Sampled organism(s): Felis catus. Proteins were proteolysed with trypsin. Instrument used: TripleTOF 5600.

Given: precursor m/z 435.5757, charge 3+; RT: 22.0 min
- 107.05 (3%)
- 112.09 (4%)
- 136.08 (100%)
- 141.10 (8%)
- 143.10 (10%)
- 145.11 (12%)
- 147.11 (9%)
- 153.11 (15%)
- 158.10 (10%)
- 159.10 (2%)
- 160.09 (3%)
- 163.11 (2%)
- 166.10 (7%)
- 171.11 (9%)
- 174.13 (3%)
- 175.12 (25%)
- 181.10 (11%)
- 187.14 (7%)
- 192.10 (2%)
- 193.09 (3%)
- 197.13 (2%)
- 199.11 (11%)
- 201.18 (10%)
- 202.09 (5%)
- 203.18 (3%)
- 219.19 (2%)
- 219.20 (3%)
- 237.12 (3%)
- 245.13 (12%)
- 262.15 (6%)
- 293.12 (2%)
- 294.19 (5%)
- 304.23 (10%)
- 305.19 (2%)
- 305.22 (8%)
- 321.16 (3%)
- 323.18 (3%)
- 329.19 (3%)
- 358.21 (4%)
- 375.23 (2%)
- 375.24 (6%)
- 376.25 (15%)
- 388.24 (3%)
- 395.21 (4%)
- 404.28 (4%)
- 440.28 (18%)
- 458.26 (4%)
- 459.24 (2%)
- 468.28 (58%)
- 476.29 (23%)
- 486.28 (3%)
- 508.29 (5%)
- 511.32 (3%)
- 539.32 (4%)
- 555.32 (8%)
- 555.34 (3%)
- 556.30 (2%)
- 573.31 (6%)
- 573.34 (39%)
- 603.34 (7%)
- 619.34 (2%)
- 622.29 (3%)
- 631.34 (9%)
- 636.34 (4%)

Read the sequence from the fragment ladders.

The neutral mass of the precursor (m/z 435.5757, 3+) is 1303.705 Da.

y ladder as read from the C-terminus, with water plus a proton (19.018) as the base:
y1 175.12: +156.10 = R
y2 262.15: +87.03 = S
y3 375.24: +113.09 = L/I
y4 476.29: +101.05 = T
y5 573.34: +97.05 = P
From the last y ion up to MH+: 731.37 = a gap, left open

b fragments, read from the N-terminus, starting with one proton (1.007):
b1 468.28: +467.27 = Y with the terminal +304.21
b2 631.34: +163.06 = Y

Joining the ladders at b 631.34 and y 573.34: 101.04 = T

(+304.21)-YYTPTISR, calculated mass 1303.708 Da, is the peptide that was matched. Caveat: nothing in these steps tells L from I.

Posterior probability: 99%
What each peak is: 112.09 [imm R-NH3], 136.08 [imm Y], 158.10 [y1-NH3+], 171.11 [TP-CO internal], 175.12 [y1+], 181.10 [TP-H2O internal], 199.11 [TP internal], 245.13 [y2-NH3+], 262.15 [y2+], 305.22 [whole tag], 358.21 [y3-NH3+], 375.24 [y3+], 440.28 [a1+], 468.28 [b1+], 476.29 [y4+], 555.32 [y5-H2O+], 556.30 [y5-NH3+], 573.34 [y5+], 603.34 [a2+], 631.34 [b2+]